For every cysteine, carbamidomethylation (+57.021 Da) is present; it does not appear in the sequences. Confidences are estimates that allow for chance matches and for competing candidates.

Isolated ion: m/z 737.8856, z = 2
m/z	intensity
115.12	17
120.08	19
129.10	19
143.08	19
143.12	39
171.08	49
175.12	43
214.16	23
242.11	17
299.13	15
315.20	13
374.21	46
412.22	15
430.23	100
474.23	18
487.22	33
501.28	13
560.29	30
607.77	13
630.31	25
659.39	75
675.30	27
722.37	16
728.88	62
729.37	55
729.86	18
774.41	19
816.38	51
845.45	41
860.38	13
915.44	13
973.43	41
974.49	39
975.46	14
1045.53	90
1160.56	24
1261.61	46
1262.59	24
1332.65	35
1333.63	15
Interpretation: K[Methyl]ATDAEADVASLNR (90%)
PTMs: methylation on K1 | Calculated mass: 1473.7423 Da | Bond coverage: 10 of 13 | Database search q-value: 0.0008 | Neutral mass: 1473.757 Da
Fragment annotation: b_4 430.23 | y_10 1045.53 | y_6 659.39 | prec-H2O^2 728.88 | prec-NH3^2 729.37 | b_8 816.38 | y_12 1261.61 | y_1 175.12 | y_8 845.45 | y_9 974.49 | y_13 1332.65 | b_6 630.31 | y_11 1160.56 | b_2 214.16 | y_7 774.41 | a_1 115.12 | b_4-H2O 412.22 | b_9 915.44 | b_3 315.20

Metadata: The sample under study is from Homo sapiens. The sample: material: kidney biopsy, formalin-fixed paraffin-embedded; clinical group: focal segmental glomerulosclerosis (children). Digestion of the proteins employed trypsin. Run on Q Exactive HF, fragmented with HCD.